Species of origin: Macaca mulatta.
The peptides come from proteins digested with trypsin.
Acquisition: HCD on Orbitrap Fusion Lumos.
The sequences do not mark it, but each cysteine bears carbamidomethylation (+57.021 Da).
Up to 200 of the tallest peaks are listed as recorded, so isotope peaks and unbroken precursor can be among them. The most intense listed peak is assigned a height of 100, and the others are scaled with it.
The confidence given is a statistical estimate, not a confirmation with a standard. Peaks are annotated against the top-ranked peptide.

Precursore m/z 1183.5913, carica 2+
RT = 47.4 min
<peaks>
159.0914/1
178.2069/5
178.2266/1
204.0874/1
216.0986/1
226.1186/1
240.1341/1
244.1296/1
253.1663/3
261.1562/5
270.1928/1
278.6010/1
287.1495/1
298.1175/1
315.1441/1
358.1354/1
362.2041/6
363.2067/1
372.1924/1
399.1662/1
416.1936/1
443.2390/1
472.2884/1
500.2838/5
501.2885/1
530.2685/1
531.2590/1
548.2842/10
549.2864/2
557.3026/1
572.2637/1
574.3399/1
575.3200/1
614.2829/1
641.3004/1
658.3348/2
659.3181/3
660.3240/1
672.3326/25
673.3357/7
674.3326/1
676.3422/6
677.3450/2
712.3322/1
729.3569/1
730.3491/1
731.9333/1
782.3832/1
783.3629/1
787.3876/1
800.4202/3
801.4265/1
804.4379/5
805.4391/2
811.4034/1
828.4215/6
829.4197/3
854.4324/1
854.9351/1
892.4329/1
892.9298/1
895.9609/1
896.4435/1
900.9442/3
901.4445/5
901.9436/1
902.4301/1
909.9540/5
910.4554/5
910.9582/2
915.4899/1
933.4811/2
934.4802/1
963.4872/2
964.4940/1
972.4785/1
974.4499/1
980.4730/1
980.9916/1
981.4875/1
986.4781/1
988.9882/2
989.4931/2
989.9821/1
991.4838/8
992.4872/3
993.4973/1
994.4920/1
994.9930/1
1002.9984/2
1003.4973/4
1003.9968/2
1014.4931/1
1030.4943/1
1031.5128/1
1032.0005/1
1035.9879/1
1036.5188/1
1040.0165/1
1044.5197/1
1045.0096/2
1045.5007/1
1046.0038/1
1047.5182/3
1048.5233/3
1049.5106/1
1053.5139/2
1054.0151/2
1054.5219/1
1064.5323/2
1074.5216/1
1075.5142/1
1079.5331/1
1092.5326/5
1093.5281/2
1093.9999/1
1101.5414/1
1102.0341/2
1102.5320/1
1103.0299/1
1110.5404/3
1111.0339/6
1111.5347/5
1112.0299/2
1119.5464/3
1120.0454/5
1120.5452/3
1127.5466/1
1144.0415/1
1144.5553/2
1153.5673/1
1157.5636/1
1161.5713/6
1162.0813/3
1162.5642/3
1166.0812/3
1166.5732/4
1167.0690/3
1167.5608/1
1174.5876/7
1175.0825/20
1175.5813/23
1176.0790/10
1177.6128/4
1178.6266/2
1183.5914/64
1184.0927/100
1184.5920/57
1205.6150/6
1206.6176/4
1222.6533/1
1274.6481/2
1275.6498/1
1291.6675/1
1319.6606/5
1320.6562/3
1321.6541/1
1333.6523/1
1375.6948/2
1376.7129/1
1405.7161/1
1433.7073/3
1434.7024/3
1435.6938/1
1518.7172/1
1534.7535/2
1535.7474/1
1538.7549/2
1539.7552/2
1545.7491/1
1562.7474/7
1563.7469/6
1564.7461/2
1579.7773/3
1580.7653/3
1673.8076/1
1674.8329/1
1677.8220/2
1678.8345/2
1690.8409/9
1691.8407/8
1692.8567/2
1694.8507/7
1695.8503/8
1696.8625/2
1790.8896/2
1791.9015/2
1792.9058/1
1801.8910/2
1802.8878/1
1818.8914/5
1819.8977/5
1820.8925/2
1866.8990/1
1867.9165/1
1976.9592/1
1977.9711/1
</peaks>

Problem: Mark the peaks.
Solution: 1184.0927 [prec^2 13C], 1183.5914 [prec^2], 1184.5920 [prec^2 13C2], 672.3326 [b6], 1175.5813 [prec-NH3^2 13C], 1175.0825 [prec-NH3^2], 548.2842 [y4], 1176.0790 [prec-NH3^2 13C2], 1690.8409 [b15], 991.4838 [b9], 1695.8503 [y14 13C], 1691.8407 [b15 13C], 673.3357 [b6 13C], 1562.7474 [b14], 1174.5876 [prec-H2O^2], 1694.8507 [y14], 1563.7469 [b14 13C], 1205.6150 [b11], 828.4215 [b8], 676.3422 [y5], 1111.0339 [b19^2 13C], 362.2041 [y3], 1161.5713 [y9], 1818.8914 [b16], 901.4445 [b16-NH3^2], 1819.8977 [b16 13C], 1111.5347 [b19^2 13C2], 1319.6606 [b12], 910.4554 [b16^2 13C], 804.4379 [y6], 261.1562 [y2], 909.9540 [b16^2], 500.2838 [b4], 1092.5326 [b10], 1206.6176 [b11 13C], 1003.4973 [b17^2 13C], 992.4872 [b9 13C], 1434.7024 [b13 13C], 1433.7073 [b13], 659.3181 [y5-NH3], 1320.6562 [b12 13C], 1110.5404 [b19^2], 253.1663 [b2-NH3], 829.4197 [b8 13C], 1048.5233 [y8 13C], 900.9442 [b16-H2O^2], 1047.5182 [y8], 549.2864 [y4 13C], 658.3348 [y5-H2O], 1093.5281 [b10 13C], 1692.8567 [b15 13C2], 1538.7549 [y12], 910.9582 [b16^2 13C2], 1003.9968 [b17^2 13C2], 1696.8625 [y14 13C2], 1534.7535 [a14], 963.4872 [a9], 677.3450 [y5 13C], 1375.6948 [y11], 1054.0151 [b18^2 13C], 1539.7552 [y12 13C], 1045.0096 [b18-NH3^2], 1274.6481 [y10], 1102.0341 [b19-NH3^2], 933.4811 [y7], 1002.9984 [b17^2], 805.4391 [y6 13C], 1820.8925 [b16 13C2], 1053.5139 [b18^2], 1678.8345 [y14-NH3 13C], 1064.5323 [a10], 1564.7461 [b14 13C2], 1677.8220 [y14-NH3], 1112.0299 [b19^2 13C3], 1673.8076 [b15-NH3], 1866.8990 [y16], 901.9436 [b16-NH3^2 13C], 1275.6498 [y10 13C], 1535.7474 [a14 13C], 270.1928 [b2], 1074.5216 [b10-H2O], 531.2590 [y4-NH3], 1044.5197 [b18-H2O^2], 1867.9165 [y16 13C], 1101.5414 [b19-H2O^2], 1102.5320 [b19-NH3^2 13C], 1054.5219 [b18^2 13C2], 729.3569 [b7], 896.4435 [y15-H2O^2], 315.1441 [internal QW], 934.4802 [y7 13C], 244.1296 [y2-NH3], 712.3322 [b7-NH3], 1291.6675 [a12], 994.4920 [b9 13C3], 1103.0299 [b19-NH3^2 13C2], 363.2067 [y3 13C], 530.2685 [y4-H2O], 993.4973 [b9 13C2], 1405.7161 [a13], 964.4940 [a9 13C], 1435.6938 [b13 13C2], 501.2885 [b4 13C], 1030.4943 [y8-NH3], 358.1354 [internal NNE], 1321.6541 [b12 13C2], 159.0914 [immonium W], 811.4034 [b8-NH3], 472.2884 [a4], 660.3240 [y5-NH3 13C], 557.3026 [b5], 974.4499 [b9-NH3], 287.1495 [internal QW-CO], 416.1936 [internal QWT], 443.2390 [internal KQW], 216.0986 [internal TN]

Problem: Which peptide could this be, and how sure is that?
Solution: LRTEGDGVYTLNNEKQWTNK (confident, 99%)

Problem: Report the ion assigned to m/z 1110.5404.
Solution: m/z: 1110.5404 | Ion: b19^2 | Description: the first 19 residues (LRTEGDGVYTLNNEKQWTN), charge 2+

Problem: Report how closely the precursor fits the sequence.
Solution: Error in ppm: +0.8 (calculated m/z 1183.5904).

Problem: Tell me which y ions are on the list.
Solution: y2, y3, y4, y5, y6, y7, y8, y9, y10, y11, y12, y14 and y16.